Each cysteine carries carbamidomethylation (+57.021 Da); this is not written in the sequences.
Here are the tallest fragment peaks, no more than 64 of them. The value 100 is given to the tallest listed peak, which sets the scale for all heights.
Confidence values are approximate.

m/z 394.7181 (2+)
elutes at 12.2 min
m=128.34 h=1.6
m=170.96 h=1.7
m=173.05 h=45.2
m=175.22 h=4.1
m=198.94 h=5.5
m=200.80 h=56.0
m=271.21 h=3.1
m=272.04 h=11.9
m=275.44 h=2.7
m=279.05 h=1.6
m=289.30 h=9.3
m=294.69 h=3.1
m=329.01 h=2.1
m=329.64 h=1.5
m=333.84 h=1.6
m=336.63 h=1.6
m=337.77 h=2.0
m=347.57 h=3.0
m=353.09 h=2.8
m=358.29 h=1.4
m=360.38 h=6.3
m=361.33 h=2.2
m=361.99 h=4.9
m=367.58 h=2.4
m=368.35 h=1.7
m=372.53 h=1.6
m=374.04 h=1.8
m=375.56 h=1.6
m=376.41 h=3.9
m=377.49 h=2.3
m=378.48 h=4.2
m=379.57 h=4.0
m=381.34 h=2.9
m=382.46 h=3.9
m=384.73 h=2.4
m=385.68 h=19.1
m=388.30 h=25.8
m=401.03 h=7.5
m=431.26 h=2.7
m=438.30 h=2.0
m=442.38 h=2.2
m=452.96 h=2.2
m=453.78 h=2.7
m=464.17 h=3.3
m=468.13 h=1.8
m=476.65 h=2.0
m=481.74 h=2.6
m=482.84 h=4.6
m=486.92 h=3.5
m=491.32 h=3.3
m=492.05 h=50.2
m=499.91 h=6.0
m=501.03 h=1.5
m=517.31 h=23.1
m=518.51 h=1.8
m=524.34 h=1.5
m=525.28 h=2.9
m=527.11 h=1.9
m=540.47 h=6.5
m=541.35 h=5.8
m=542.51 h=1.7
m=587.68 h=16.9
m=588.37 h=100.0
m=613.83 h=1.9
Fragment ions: y5 = 588.37, a2 = 173.05, y3 = 388.30, y4 = 517.31, precursor-H2O^2+ = 385.68, b3 or y2-NH3 = 272.04, y2 = 289.30, y1 = 175.22, y2-H2O = 271.21, y4 13C = 518.51
First choice: SLAEVNR [highly likely]
Molecular formula: C32H57N11O12
Monoisotopic mass: 787.4188 Da
Error: +3.6 ppm
Explained intensity: 47%
Bonds covered: 5 of 6
Taxon: Trichococcus patagoniensis
Precursor neutral mass: 787.422 Da

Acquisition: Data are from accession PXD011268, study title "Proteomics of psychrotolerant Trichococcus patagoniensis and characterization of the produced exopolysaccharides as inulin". The specimen is from Trichococcus patagoniensis. Sample conditions: strain: DSM 18806T; material: cells; treatment: growth at 30 °C; extract: French press lysate, in-gel tryptic digest; fraction: gel slice b. Enzyme: trypsin. Instrument: LTQ Orbitrap; fragmentation: CID. Fragments were measured at unit resolution, so match them within 0.5 m/z.